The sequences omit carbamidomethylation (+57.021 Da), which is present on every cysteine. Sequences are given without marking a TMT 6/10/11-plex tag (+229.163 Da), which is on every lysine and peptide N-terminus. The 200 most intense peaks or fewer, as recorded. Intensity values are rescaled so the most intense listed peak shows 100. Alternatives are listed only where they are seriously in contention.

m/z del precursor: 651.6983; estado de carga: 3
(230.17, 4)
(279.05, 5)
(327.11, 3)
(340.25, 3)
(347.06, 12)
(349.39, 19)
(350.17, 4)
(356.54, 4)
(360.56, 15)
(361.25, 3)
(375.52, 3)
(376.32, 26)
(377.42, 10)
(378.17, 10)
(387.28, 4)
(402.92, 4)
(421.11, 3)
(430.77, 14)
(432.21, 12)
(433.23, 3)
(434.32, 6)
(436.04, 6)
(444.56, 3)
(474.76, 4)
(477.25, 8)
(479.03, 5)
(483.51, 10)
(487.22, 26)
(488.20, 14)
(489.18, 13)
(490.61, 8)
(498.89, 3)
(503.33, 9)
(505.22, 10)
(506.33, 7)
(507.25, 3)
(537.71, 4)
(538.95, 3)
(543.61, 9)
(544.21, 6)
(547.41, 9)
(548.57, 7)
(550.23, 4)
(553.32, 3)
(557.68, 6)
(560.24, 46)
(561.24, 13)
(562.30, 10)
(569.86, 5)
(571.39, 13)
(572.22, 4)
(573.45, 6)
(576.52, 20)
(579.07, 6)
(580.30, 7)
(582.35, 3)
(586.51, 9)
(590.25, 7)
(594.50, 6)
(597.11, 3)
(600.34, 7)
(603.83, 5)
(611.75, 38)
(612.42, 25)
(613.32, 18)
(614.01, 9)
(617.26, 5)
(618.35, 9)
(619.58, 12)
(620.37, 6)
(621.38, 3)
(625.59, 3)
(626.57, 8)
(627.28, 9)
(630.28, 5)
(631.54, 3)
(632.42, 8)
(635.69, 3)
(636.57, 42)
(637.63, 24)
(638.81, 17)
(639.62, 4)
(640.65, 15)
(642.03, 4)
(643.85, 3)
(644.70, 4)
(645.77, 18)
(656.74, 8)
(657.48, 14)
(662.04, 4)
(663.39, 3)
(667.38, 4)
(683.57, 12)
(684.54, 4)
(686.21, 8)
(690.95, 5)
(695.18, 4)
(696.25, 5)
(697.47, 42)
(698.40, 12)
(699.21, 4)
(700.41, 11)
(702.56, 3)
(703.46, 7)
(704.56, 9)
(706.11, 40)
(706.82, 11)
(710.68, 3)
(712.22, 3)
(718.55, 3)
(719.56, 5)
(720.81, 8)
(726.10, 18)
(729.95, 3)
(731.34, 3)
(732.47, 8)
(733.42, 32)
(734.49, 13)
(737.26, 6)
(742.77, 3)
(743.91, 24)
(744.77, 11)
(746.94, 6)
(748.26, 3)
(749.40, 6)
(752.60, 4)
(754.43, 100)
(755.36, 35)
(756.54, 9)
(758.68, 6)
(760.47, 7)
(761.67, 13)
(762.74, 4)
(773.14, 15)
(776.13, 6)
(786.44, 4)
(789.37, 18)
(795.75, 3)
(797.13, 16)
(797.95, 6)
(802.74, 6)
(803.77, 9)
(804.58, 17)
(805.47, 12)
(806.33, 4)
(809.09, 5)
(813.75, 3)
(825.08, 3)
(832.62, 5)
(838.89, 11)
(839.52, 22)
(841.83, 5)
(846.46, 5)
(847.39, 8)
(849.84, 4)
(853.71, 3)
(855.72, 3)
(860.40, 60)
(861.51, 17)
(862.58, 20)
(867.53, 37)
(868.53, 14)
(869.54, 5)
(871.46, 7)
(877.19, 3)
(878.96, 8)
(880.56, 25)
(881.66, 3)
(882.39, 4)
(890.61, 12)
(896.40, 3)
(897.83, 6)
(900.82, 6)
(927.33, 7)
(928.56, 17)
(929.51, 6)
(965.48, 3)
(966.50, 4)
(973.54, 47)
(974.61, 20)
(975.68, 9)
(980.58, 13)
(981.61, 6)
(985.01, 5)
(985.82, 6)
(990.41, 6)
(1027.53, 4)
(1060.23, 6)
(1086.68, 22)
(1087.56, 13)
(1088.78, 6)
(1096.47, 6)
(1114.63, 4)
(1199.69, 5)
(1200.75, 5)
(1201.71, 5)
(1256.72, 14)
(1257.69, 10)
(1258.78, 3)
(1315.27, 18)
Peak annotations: 361.25: y3, 432.21: y4, 503.33: y5, 560.24: y6, 349.39: y7^2, 754.43: y8, 867.53: y9, 980.58: y10, 547.41: y11^2, 611.75: y12^2, 571.39: b3, 731.34: b4, 860.40: b5, 973.54: b6, 1086.68: b7, 1199.69: b8, 1256.72: b9, 726.10: b11^2, 761.67: b12^2, 697.47: y7 or b10^2, 797.13: b13^2 or y15-18^2, 645.77: p-18^3, 433.23: y4 iso1, 561.24: y6 iso1, 572.22: b3 iso1, 755.36: y8 iso1, 861.51: b5 iso1, 868.53: y9 iso1, 974.61: b6 iso1, 981.61: y10 iso1, 1087.56: b7 iso1, 1257.69: b9 iso1
Peptide: LEVCELLLGHGAAVSR (0.99)
Calculated monoisotopic mass: 1952.0716 Da | Error: +0.7 ppm | Backbone bonds with an ion: 11 of 15 | Species: Homo sapiens

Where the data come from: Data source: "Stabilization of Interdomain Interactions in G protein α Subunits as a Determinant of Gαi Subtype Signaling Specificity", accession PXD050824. The sample material stems from Homo sapiens. Proximity-labeling proteomics compared the interaction partners of the closely related G protein subunits Gαi1 and Gαi2 to explain why Gαi1 engages targets such as PDZ-RhoGEF more strongly. Labeled proteins were digested on bead, multiplexed with TMT 11-plex and fractionated, so each run mixes all conditions. Enzyme: trypsin. Instrument used: Orbitrap Fusion. Fragmentation used: CID. Fragment m/z values are accurate only to about 0.5.